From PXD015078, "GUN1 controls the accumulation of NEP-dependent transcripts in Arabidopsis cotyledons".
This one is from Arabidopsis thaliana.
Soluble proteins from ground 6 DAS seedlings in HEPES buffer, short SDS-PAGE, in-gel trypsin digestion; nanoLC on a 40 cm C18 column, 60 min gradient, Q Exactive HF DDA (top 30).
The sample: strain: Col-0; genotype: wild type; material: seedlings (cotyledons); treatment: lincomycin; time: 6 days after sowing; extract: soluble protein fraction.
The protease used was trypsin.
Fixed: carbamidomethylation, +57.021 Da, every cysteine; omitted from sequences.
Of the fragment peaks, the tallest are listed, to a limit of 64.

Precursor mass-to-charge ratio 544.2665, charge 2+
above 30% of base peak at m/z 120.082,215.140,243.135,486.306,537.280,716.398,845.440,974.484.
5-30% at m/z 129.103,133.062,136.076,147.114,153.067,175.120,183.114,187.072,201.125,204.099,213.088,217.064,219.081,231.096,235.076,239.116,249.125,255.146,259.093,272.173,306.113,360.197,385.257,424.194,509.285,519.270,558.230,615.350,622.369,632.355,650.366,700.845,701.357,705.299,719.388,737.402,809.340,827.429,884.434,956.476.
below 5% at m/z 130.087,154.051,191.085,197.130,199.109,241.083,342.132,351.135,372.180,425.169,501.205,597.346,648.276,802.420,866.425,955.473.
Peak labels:
m/z 133.062: y1 +N
m/z 204.099: y2 +A
m/z 351.135: y3 +M[Oxidation]
m/z 239.116: b2 +HT
m/z 424.194: b5 +GAG
m/z 537.280: b6 +I
m/z 650.366: b7 +L
m/z 737.402: b8 +S
m/z 884.434: b9 +M[Oxidation]
m/z 955.473: b10 +A
m/z 187.072: y2-NH3
m/z 519.270: b6-H2O
m/z 632.355: b7-H2O
m/z 719.388: b8-H2O
m/z 360.197: b8-H2O²⁺
m/z 866.425: b9-H2O
m/z 509.285: a6
m/z 622.369: a7
m/z 306.113: int SM[Oxidation]A
ID: HTGAGILSM[Oxidation]AN
ID confidence: firm, 99%
Other possibilities: none
Molecular formula: C44H74N14O16S; Monoisotopic mass: 1086.5128 Da; Mass error: +5.2 ppm; Share of listed intensity explained: 25%; Bonds covered: 7 of 10; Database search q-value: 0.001; Cleavage: one end was not made by the enzyme; Order not fixed by the main ion series: H1-T2, G3-G5